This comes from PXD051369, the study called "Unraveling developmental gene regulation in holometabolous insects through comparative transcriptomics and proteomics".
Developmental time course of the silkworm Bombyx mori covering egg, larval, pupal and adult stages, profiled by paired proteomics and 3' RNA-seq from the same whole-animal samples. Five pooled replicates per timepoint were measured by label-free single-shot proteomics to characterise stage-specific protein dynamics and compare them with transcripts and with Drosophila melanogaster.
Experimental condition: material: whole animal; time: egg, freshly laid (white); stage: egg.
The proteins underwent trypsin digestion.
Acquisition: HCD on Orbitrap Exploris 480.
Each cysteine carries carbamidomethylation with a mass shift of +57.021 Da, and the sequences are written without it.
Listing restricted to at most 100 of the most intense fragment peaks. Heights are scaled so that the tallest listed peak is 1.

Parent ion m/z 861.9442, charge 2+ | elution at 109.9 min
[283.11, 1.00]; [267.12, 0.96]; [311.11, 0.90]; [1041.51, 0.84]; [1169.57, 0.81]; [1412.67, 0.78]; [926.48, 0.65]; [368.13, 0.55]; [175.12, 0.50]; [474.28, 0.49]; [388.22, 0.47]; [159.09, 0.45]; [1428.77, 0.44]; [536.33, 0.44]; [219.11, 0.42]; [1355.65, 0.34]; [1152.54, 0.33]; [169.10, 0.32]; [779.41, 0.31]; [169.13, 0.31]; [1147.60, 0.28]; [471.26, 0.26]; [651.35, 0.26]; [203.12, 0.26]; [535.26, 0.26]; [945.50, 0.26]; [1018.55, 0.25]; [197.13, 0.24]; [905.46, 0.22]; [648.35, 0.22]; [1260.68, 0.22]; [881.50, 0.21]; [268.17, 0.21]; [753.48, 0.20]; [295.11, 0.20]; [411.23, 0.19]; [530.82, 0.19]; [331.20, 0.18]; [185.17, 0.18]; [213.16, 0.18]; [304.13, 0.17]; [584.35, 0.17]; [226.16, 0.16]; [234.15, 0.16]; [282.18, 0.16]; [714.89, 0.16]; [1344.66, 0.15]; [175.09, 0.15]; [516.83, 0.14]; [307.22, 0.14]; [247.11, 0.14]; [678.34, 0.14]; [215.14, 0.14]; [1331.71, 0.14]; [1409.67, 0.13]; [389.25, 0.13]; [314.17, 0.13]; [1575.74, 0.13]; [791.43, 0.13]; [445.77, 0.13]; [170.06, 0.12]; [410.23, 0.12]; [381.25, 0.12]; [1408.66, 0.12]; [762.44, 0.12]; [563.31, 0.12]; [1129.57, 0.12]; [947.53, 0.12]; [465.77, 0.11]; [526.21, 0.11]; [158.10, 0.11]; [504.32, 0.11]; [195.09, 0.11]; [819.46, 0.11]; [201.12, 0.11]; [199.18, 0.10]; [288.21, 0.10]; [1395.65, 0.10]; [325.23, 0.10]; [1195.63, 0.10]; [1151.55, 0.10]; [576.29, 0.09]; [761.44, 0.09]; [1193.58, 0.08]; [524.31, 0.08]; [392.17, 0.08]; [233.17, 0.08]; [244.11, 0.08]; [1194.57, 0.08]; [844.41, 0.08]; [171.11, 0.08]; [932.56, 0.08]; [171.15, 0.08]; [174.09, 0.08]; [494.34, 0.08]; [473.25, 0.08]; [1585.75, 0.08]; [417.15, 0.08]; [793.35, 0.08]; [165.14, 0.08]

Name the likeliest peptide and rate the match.
M(ox)FPALELNIDSELSK
Confidence: 90%
Other possibilities: nothing close

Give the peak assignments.
234.15 is y2+, 267.12 is a2+, 295.11 is b2+, 392.17 is b3+, 563.31 is y5+, 576.29 is b5+, 678.34 is y6+, 714.89 is y13++, 779.41 is y14-H2O++, 791.43 is y7+, 905.46 is y8+, 1018.55 is y9+, 1129.57 is y10-H2O+, 1147.60 is y10+, 1260.68 is y11+, 1331.71 is y12+, 1428.77 is y13+
Apparently also in the isolation window: M(ox)YGWQDFQDFTLR, charge 2, m/z 861.89; its peaks: 175.12 is y1+, 288.21 is y2+, 311.11 is b2+, 368.13 is b3+, 651.35 is y5+, 926.48 is y7+, 1041.51 is y8+, 1169.57 is y9+, 1355.65 is y10+, 1412.67 is y11+, 1575.74 is y12+